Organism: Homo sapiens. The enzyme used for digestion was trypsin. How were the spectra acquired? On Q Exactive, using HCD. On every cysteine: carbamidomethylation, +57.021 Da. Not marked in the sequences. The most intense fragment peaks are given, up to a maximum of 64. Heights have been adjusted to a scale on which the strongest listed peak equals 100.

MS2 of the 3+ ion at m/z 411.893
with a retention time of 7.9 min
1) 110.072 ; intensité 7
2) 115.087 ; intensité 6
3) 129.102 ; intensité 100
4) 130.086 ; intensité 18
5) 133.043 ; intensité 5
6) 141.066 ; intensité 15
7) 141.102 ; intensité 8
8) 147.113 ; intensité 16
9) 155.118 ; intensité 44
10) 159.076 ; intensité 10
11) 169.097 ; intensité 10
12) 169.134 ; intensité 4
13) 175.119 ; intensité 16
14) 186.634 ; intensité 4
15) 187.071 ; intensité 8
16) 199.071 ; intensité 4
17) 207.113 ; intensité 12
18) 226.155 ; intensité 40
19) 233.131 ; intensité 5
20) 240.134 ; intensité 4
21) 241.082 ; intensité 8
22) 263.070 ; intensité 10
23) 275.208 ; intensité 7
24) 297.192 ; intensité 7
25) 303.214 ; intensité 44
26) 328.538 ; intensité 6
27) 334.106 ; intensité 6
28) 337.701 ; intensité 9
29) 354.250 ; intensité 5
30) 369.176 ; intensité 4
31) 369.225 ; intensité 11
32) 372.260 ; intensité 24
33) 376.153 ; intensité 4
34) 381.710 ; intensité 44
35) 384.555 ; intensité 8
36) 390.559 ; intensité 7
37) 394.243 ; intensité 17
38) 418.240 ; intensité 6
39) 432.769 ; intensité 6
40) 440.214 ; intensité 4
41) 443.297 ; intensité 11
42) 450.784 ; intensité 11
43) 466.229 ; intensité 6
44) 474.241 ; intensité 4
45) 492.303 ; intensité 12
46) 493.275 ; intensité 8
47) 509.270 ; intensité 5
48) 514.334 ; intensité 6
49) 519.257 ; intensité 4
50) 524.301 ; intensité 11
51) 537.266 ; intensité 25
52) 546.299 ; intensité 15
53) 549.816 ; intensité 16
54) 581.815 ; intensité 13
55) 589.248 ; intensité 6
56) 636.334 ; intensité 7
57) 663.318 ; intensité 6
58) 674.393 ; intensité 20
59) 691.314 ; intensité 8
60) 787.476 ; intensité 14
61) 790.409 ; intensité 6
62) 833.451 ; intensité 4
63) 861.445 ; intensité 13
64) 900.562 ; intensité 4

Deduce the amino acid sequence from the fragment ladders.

With a charge of 3+, the precursor at m/z 411.893 amounts to 1232.657 Da as a neutral molecule.

y series | from C-terminus | start H2O + H+ (19.018):
y1 175.119: +156.101 = R
y2 303.214: +128.095 = K
y3 418.240: +115.026 = D
y4 546.299: +128.059 = Q
y5 674.393: +128.094 = K
y6 787.476: +113.083 = L/I
y7 900.562: +113.086 = L/I
The gap from the last y ion to the whole peptide (MH+) is 333.10, which corresponds to a gap that could be M(+15.99) + W

The b-ion series, read from the N-terminus, with a start of 1.007 (one proton):
b? 187.071: +186.064 = a gap that could be W, or A + D, or E + G
b? 334.106: +147.035 = M(+15.99)

These steps get as far as <186.064>M[Oxidation]LLKQDKR, leaving the gaps open. L is written for L/I.

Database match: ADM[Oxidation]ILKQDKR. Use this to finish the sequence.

186.064 Da is AD, whose residues add up to 186.064.
Its calculated mass is 1232.655 Da, and the precursor gives 1232.657.

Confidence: secure, 99%
Ions assigned:
a2 159.076
y1 175.119
b2 187.071
y2 303.214
b3 334.106
y5²⁺ 337.701
int(DM[Oxidation]I) 376.153
p-CH4SO³⁺ 390.559
y6²⁺ 394.243
y3 418.240
y7²⁺ 450.784
b8²⁺ 466.229
y8-CH4SO²⁺ 492.303
y8²⁺ 524.301
y4 546.299
y9-CH4SO²⁺ 549.816
y9²⁺ 581.815
y5 674.393
y6 787.476
y7 900.562